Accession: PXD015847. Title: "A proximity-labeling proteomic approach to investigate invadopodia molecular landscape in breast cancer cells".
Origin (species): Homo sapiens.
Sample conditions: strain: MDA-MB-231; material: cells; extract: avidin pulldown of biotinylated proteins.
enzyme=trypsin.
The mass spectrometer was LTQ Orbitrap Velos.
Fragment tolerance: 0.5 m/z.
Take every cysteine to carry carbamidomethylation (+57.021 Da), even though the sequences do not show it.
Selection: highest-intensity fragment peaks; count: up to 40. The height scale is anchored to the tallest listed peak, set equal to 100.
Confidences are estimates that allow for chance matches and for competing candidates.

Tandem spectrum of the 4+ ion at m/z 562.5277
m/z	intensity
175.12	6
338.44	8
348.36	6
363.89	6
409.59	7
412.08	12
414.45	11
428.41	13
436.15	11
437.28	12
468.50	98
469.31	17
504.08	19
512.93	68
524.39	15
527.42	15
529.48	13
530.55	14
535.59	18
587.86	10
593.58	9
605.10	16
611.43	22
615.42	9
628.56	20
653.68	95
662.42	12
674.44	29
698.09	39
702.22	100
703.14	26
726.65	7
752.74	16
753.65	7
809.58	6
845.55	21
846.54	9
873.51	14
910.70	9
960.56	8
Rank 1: (+27.99)-KASGDKETPPAEGEGHEAPIAK
Posterior probability: 25%
Close rivals: KAS(+27.99)GDKETPPAEGEGHEAPIAK [25%]; K(+27.99)ASGDKETPPAEGEGHEAPIAK [20%]; KASGDK(+27.99)ETPPAEGEGHEAPIAK [10%]
Localization is not certain.
Precursor neutral mass: 2246.082 Da
Labelled peaks (best match):
175.12	6	unassigned
338.44	8	unassigned
348.36	6	unassigned
363.89	6	unassigned
409.59	7	unassigned
412.08	12	y8^2
414.45	11	unassigned
428.41	13	y4
436.15	11	y13^3
437.28	12	unassigned
468.50	98	y14^3
469.31	17	unassigned
504.08	19	unassigned
512.93	68	unassigned
524.39	15	unassigned
527.42	15	unassigned
529.48	13	unassigned
530.55	14	unassigned
535.59	18	unassigned
587.86	10	y17^3
593.58	9	unassigned
605.10	16	y12^2
611.43	22	y6-NH3 or b12-H2O^2
615.42	9	b6
628.56	20	y6
653.68	95	y13^2
662.42	12	unassigned
674.44	29	y20^3
698.09	39	y21^3
702.22	100	y14^2
703.14	26	unassigned
726.65	7	b7-H2O
752.74	16	y15^2
753.65	7	unassigned
809.58	6	unassigned
845.55	21	b8
846.54	9	b8 M+1
873.51	14	unassigned
910.70	9	b18^2
960.56	8	unassigned